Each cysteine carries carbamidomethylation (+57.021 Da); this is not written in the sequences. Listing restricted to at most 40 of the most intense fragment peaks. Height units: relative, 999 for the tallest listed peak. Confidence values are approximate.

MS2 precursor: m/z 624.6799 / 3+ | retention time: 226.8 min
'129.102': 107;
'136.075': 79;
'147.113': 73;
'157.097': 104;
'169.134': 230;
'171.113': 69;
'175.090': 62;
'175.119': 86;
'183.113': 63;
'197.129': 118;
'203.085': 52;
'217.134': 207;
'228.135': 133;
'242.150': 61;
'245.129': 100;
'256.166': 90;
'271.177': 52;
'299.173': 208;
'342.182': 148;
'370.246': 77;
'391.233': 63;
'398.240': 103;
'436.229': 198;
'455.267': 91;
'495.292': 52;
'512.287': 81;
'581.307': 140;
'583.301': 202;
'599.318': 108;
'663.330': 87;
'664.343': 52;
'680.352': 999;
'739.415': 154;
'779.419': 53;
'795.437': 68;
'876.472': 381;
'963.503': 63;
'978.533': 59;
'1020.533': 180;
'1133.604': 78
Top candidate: VGVAAPPFLGSPVPFGGFR, firm
PTMs: none
Monoisotopic mass: 1871.0094 Da
Explained intensity: 87%
Bonds covered: 13 of 18
Protein: Pygopus homolog 2 (PYGO2, Q9BRQ0)
Protein positions: 87-105
Species: Homo sapiens
Neutral mass: 1871.018 Da
Explained peaks: 175.12 = y1; 436.23 = y4; 583.30 = y5; 680.35 = y6; 779.42 = y7; 876.47 = y8; 963.50 = y9; 1020.53 = y10; 1133.60 = y11; 157.10 = b2; 256.17 = b3; 398.24 = b5; 495.29 = b6; 739.42 = b8; 663.33 = y6-NH3; 978.53 = b11-H2O; 129.10 = a2; 370.25 = a5; 169.13 = int(PV-CO); 171.11 = int(VA); 197.13 = int(PV); 217.13 = int(PF-CO); 228.14 = int(GVA); 242.15 = int(VAA); 245.13 = int(PF); 299.17 = int(GVAA); 342.18 = int(PPF); 455.27 = int(PPFL); 512.29 = int(PPFLG); 599.32 = int(PPFLGS)

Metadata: The sample was obtained from Homo sapiens. Protease: trypsin. Fragmentation method: HCD.